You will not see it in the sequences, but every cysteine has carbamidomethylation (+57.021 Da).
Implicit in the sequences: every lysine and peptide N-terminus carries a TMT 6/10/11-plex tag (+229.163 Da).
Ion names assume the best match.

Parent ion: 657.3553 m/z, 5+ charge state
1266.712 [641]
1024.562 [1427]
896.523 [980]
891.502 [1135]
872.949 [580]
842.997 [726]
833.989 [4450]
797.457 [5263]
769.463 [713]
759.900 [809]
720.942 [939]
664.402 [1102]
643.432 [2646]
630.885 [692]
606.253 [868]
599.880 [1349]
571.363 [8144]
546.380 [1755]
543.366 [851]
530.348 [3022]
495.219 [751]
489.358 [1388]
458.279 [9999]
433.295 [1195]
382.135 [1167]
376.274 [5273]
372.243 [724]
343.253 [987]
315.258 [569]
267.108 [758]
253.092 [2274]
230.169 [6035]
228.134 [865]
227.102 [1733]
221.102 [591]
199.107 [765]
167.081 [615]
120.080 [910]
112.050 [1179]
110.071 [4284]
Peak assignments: [(376.274, "y1 +K"), (489.358, "y2 +L"), (546.380, "y3 +G"), (643.432, "y4 +P"), (343.253, "b1 +I"), (458.279, "b2 +D"), (571.363, "b3 +L"), (797.457, "b5 +PE"), (896.523, "b6 +V"), (1266.712, "b9 +QIE"), (759.900, "b11++ +HD"), (872.949, "b13++ +PE"), (599.880, "y7-H3PO4++"), (664.402, "y8-H3PO4++"), (720.942, "y9-H3PO4++"), (833.989, "y11-H3PO4++"), (891.502, "y12-H3PO4++"), (1024.562, "y14-H3PO4++"), (315.258, "a1"), (543.366, "a3"), (769.463, "a5"), (199.107, "PE-CO internal"), (227.102, "PE internal"), (228.134, "VQ internal"), (253.092, "HD internal"), (267.108, "EH internal"), (382.135, "EHD internal"), (495.219, "IEHD internal"), (110.071, "imm H"), (230.169, "intact tag")]
ID: IDLPEVQIEHDPELEKES[Phospho]PGLK
Match probability: 99%
Calculated monoisotopic mass: 3281.7405 Da | Precursor mass error: -0.1 ppm | Intensity explained: 87% | Backbone bonds with an ion: 12 of 21 | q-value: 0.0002 | Taxon: Homo sapiens | Measured neutral mass: 3281.740 Da | Residues the ladder does not order: P4-E5, Q7-E9, H10-D11, P12-E13, L14-S18

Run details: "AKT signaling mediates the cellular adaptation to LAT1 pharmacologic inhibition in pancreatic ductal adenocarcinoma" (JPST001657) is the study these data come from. The sample comes from Homo sapiens. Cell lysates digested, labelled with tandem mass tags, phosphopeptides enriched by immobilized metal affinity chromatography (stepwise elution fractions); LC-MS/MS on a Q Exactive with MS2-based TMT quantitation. Cleavage enzyme: trypsin. Instrument: Q Exactive.